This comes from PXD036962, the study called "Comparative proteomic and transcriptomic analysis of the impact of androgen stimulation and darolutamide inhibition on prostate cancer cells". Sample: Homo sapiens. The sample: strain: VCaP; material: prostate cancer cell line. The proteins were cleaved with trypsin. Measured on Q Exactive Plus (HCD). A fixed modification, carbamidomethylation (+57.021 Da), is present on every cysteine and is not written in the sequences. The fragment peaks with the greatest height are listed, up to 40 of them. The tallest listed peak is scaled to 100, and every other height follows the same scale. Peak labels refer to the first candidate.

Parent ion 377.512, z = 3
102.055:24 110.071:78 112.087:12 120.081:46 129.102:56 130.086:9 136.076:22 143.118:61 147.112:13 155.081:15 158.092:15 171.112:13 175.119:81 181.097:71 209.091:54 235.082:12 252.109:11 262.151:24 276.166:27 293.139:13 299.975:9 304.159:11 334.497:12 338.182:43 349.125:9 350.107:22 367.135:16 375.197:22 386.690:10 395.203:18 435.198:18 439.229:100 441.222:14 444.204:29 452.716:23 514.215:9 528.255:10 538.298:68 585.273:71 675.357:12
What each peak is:
175.119	y1
276.166	y2
439.229	y3
538.298	y4
675.357	y5
338.182	y5++
395.203	y6++
452.716	y7++
334.497	y8+++
158.092	y1-NH3
386.690	y6-NH3++
444.204	y7-NH3++
209.091	b2-H2O
102.055	a1
252.109	NH internal
367.135	DNH internal
110.071	imm. H
112.087	imm. R-NH3
136.076	imm. Y
Best candidate: EPDNHVYTR, secure
PTMs: none
Chemical formula: C48H71N15O17
Matched intensity: 55%
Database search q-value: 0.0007
Measured neutral mass: 1129.514 Da